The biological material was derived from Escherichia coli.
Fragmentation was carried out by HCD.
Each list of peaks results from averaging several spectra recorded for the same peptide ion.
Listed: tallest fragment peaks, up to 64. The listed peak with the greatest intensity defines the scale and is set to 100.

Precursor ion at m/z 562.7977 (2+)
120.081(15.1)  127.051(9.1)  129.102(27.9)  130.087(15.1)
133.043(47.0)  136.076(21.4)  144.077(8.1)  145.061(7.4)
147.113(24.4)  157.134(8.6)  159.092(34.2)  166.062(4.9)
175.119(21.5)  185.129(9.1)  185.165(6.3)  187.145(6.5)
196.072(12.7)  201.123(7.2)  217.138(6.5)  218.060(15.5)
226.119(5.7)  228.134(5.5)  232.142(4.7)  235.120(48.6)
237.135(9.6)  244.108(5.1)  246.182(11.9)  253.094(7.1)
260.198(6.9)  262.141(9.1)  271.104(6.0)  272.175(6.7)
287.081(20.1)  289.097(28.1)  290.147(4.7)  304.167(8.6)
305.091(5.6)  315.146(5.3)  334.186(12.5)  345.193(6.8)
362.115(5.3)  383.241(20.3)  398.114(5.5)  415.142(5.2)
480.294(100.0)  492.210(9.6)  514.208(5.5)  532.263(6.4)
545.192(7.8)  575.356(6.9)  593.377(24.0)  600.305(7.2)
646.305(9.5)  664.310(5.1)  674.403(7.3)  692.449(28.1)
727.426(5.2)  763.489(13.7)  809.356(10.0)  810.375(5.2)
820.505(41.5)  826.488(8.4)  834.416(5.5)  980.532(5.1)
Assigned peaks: {"147.11": "y1", "246.18": "y2", "383.24": "y3", "480.29": "y4", "593.38": "y5", "692.45": "y6", "763.49": "y7", "820.51": "y8", "980.53": "y9", "145.06": "b2", "305.09": "b3", "362.12": "b4", "129.10": "y1-H2O", "130.09": "y1-NH3", "127.05": "b2-H2O", "287.08": "b3-H2O", "415.14": "b5-H2O", "514.21": "b6-H2O", "228.13": "int(GAV)", "289.10": "int(C(+57.02)GA)", "334.19": "int(PHV)", "133.04": "C(cam) immonium"}
Putative peptide: GSC(+57.02)GAVLPHVK
Match confidence: confident
Not ruled out: none
Theoretical neutral mass: 1123.5808 Da
Cleavages seen: 9 of 10
Source protein: Purine nucleoside phosphorylase DeoD-type (deoD, P0ABP8)
Location: 90-100